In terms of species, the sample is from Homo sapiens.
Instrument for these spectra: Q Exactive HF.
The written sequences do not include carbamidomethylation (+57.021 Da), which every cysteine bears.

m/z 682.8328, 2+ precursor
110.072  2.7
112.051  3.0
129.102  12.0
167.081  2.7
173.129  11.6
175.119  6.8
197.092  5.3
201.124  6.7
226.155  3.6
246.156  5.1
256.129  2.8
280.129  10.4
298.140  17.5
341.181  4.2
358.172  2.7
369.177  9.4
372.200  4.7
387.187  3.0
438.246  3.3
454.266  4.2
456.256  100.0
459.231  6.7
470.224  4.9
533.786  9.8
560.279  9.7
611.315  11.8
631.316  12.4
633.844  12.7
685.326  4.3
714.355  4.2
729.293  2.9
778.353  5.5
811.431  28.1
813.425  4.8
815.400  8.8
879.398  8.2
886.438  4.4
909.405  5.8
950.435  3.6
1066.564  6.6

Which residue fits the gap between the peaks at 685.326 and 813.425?
Peak-to-peak difference 128.099; matches lysine (K), residue mass 128.095.

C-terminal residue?
Residue: arginine (R).

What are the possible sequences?
TVAS[+79.9663]IKNDPPSR
P(correct): 99%
Close rivals: none found

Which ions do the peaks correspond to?
173.129 (a2) | 175.119 (y1) | 201.124 (b2) | 341.181 (b4-H3PO4) | 358.172 (int(KND)) | 438.246 (y4-H2O) | 454.266 (b5-H3PO4) | 456.256 (y4) | 533.786 (y10-H3PO4 2+) | 633.844 (prec-H3PO4 2+) | 685.326 (y6) | 811.431 (b8-H3PO4) | 813.425 (y7) | 909.405 (b8) | 1066.564 (y10-H3PO4)